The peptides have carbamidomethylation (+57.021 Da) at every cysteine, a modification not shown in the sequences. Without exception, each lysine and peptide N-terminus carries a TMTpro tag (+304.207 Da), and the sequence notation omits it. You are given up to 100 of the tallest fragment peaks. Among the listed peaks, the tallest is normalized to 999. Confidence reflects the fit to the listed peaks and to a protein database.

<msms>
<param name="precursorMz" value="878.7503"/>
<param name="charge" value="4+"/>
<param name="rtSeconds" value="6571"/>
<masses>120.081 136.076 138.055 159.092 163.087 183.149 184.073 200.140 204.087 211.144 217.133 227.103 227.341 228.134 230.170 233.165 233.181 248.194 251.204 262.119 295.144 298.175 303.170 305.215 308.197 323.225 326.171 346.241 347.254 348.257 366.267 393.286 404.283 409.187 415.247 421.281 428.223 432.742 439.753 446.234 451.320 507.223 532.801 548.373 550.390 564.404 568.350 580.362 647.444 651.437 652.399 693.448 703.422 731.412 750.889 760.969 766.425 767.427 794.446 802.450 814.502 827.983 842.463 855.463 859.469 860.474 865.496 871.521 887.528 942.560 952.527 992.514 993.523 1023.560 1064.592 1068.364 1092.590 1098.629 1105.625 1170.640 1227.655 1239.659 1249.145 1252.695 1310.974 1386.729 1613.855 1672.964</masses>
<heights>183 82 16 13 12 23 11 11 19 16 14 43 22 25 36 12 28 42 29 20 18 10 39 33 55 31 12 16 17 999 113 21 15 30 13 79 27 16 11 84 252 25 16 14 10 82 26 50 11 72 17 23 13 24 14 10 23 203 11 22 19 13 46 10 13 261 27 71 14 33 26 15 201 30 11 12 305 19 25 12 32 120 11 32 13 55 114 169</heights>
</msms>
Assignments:
- 451.320: y1
- 564.404: y2
- 651.437: y3
- 814.502: y4
- 871.521: y5
- 942.560: y6
- 1105.625: y7
- 1252.695: y8
- 1672.964: y12
- 404.283: b1
- 652.399: b3
- 767.427: b4
- 993.523: b6
- 1092.590: b7
- 1239.659: b8
- 1386.729: b9
- 1613.855: b11
- 827.983: y12-H2O++
- 1064.592: a7
- 183.149: internal-LP-CO
- 200.140: internal-NI-CO
- 211.144: internal-LP
- 227.103: internal-PE
- 228.134: internal-NI
- 262.119: internal-FN
- 295.144: internal-FF
- 308.197: internal-LPP
- 326.171: internal-PEV
- 409.187: internal-FFN
- 421.281: internal-LLPP
- 568.350: internal-PPIIF
- 731.412: internal-PPIIFY
- 120.081: F immonium
- 136.076: Y immonium
- 305.215: whole tag
Likeliest peptide: VTFDPEVFFNILLPPIIFYAGYSLK - confident, 99%
Modified residues: only the fixed ones
Formula: C162[13C]14H261N29[15N]4O41
Mass error: +0.5 ppm
Matched intensity: 51%
Observed mass: 3510.972 Da
Order not shown by the fragments: T2-F3, P5-E6, N10-I11, P14-I17

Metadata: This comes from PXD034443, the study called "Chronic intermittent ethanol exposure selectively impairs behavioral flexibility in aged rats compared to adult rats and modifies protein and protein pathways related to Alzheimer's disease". This one is from Rattus norvegicus. Proteolytic enzyme: trypsin. Instrument used: Q Exactive HF.